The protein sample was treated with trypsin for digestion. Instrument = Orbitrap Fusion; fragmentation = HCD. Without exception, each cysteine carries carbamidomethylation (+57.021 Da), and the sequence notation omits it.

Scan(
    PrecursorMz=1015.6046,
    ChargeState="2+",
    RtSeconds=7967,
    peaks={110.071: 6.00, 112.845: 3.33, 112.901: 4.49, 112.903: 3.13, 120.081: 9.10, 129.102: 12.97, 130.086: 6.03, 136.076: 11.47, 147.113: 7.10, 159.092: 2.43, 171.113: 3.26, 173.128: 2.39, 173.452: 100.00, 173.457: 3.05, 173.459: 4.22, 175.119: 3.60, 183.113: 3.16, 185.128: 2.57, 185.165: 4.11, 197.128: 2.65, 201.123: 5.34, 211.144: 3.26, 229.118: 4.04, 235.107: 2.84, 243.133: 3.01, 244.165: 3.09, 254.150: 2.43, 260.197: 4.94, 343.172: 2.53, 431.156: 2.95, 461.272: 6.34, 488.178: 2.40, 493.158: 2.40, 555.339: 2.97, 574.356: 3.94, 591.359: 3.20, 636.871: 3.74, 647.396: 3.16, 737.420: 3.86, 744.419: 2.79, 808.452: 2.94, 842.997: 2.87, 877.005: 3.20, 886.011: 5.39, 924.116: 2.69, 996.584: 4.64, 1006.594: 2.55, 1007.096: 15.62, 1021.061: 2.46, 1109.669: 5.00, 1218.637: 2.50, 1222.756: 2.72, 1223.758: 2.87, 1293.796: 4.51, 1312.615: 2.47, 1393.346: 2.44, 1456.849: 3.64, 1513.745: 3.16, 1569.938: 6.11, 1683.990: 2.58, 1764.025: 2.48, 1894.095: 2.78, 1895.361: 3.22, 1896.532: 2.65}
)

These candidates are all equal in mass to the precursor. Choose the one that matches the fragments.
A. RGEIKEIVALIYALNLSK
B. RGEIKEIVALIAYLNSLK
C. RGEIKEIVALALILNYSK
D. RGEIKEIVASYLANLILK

The peptide is RGEIKEIVALIAYLNSLK (B). The counts of b and y ions that match are 12 for A, 17 for B, 8 for C and 5 for D.

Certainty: very high
Ions assigned: [(147.11, "y1+"), (260.20, "y2+"), (461.27, "y4+"), (574.36, "y5+"), (737.42, "y6+"), (808.45, "y7+"), (343.17, "b3+"), (996.58, "b9+"), (1109.67, "b10+"), (555.34, "b10++"), (1222.76, "b11+"), (1293.80, "b12+"), (647.40, "b12++"), (1456.85, "b13+"), (1569.94, "b14+"), (1683.99, "b15+"), (886.01, "b16++"), (129.10, "y1-H2O+"), (130.09, "y1-NH3+"), (877.01, "b16-H2O++"), (1006.59, "prec-H2O++"), (1007.10, "prec-NH3++"), (136.08, "imm(Y)"), (1223.76, "b11+ isotope")]